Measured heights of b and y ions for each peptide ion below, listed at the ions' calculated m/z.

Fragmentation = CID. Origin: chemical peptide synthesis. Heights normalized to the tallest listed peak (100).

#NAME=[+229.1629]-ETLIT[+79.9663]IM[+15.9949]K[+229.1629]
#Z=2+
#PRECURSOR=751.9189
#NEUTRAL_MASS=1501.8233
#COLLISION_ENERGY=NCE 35
mass	Abund %	Annotation
359.213	21	b1
376.276	29	y1
409.208	1	y4(2+)
460.260	15	b2
522.292	2	y6(2+)
523.311	43	y2
572.816	24	y7(2+)
573.345	33	b3
636.395	100	y3
686.429	58	b4
817.409	19	y4
867.443	2	b5
930.493	9	y5
980.527	5	b6
1043.577	6	y6
1127.562	10	b7
1144.625	10	y7

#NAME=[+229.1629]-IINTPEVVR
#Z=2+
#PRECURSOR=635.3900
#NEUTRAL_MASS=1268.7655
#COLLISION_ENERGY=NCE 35
mass	Abund %	Annotation
274.187	1	y2
343.254	44	b1
373.256	36	y3
456.338	22	b2
570.381	21	b3
599.351	21	y5
671.429	37	b4
700.399	12	y6
814.442	42	y7
897.524	68	b6
927.526	100	y8
996.593	34	b7
1095.661	39	b8

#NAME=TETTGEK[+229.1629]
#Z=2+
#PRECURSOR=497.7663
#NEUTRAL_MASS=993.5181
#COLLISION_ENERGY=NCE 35
mass	Abund %	Annotation
231.098	55	b2
332.145	27	b3
376.276	82	y1
382.721	89	y5(2+)
433.193	20	b4
447.243	4	y6(2+)
490.214	18	b5
505.318	30	y2
562.340	81	y3
619.257	32	b6
663.387	60	y4
764.435	100	y5

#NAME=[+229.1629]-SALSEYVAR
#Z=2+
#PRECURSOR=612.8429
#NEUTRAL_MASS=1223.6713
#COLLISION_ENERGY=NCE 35
mass	Abund %	Annotation
175.119	5	y1
246.156	3	y2
317.202	15	b1
345.224	3	y3
388.239	20	b2
501.323	25	b3
508.288	86	y4
588.355	15	b4
637.330	6	y5
717.398	100	b5
724.362	24	y6
837.446	20	y7
880.461	58	b6
908.484	26	y8
979.530	42	b7
1050.567	39	b8

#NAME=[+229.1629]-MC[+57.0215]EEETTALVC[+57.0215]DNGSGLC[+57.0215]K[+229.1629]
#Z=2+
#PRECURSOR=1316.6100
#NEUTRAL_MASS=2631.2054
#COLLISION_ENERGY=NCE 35
mass	Abund %	Annotation
376.276	2	y1
521.241	4	b2
536.306	13	y2
649.390	7	y3
650.284	13	b3
706.412	14	y4
779.327	22	b4
793.444	7	y5
850.465	20	y6
908.369	34	b5
964.508	100	y7
991.972	11	y16(2+)
1009.417	23	b6
1079.535	25	y8
1110.464	24	b7
1181.502	50	b8
1239.566	90	y9
1294.586	79	b9
1338.634	44	y10
1393.654	65	b10
1451.718	44	y11
1522.755	27	y12
1553.685	9	b11
1623.803	18	y13
1668.712	67	b12
1724.851	20	y14
1782.755	11	b13
1839.776	3	b14
1853.893	10	y15
1926.808	6	b15
1982.936	8	y16
1983.830	7	b16